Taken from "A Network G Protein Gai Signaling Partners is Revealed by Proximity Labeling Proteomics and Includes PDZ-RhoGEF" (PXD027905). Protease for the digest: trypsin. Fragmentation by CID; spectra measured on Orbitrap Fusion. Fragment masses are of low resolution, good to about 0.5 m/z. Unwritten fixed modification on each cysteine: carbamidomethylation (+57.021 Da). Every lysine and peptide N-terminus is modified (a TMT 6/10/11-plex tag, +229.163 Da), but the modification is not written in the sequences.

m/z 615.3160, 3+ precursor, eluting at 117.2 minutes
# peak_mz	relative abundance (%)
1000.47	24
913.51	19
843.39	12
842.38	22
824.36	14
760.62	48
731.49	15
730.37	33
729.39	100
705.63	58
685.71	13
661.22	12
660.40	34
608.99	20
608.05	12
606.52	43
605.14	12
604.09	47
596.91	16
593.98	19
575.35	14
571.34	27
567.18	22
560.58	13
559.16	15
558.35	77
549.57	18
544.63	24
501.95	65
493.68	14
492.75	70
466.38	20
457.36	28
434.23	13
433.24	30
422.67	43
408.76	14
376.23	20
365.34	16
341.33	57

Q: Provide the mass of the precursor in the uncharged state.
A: Applying (m/z − 1.00728) × 3 yields 1842.926 Da.

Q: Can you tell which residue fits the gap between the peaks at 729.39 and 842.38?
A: The step is 112.99; leucine or isoleucine (L/I) has residue mass 113.08 and matches it.

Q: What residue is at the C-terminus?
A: R = arginine.

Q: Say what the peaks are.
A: 729.39 [y5], 365.34 [y5 2+], 842.38 [y6], 913.51 [y7], 1000.47 [y8], 567.18 [b3], 341.33 [b4 2+], 422.67 [b5 2+], 466.38 [b6 2+], 501.95 [b7 2+], 558.35 [b8 2+], 606.52 [b9 2+], 457.36 [y7 2+ or b6-H2O 2+], 730.37 [y5 iso1], 843.39 [y6 iso1]

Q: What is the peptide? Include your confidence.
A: EAHNYSALPFYFR
Match confidence: confident, 99%